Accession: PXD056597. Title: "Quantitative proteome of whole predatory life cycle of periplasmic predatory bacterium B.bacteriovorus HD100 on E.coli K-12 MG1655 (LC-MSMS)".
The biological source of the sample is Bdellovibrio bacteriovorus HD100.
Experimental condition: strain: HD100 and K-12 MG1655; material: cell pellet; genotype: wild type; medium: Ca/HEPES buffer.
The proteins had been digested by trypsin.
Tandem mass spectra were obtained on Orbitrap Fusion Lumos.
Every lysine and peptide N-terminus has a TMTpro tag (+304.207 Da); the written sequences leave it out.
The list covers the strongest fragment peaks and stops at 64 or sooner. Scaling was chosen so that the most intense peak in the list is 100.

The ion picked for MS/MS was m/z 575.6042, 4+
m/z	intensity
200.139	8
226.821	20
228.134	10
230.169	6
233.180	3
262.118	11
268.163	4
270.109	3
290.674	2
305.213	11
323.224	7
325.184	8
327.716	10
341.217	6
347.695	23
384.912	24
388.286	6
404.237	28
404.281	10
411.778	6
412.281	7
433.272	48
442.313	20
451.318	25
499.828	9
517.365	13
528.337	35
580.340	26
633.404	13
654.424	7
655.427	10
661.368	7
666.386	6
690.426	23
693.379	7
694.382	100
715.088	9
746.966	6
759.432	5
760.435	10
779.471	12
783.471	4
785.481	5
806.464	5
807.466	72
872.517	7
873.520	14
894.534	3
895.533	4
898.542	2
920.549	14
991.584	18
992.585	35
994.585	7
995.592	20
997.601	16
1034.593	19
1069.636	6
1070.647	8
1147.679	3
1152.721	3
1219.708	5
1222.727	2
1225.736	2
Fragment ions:
ion	m/z
y1	451.318
y2²⁺	442.313
y3²⁺	499.828
y4²⁺	528.337
y5	1152.721
y5³⁺	384.912
y6²⁺	633.404
y7²⁺	690.426
y8²⁺	746.966
b1	433.272
b2	580.340
b3	694.382
b4	807.466
b5	920.549
b6	1034.593
b7	1147.679
a3	666.386
a4	779.471
int(NL-CO)	200.139
int(NL)	228.134
int(FN)	262.118
int(LPG)	268.163
int(PGD)	270.109
int(NLP)	325.184
int(NLL)	341.217
intact tag	305.213
What it could be:
1. QFNLLNLPGDKK	0.99
Elemental formula: C87[13C]21H178N20[15N]6O27; Calculated monoisotopic mass: 2298.3881 Da; Precursor error: -0.2 ppm; Matched intensity: 59%; Cleavages seen: 11 of 11; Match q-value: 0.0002; Taxon: Bdellovibrio bacteriovorus; Residues the ladder does not order: none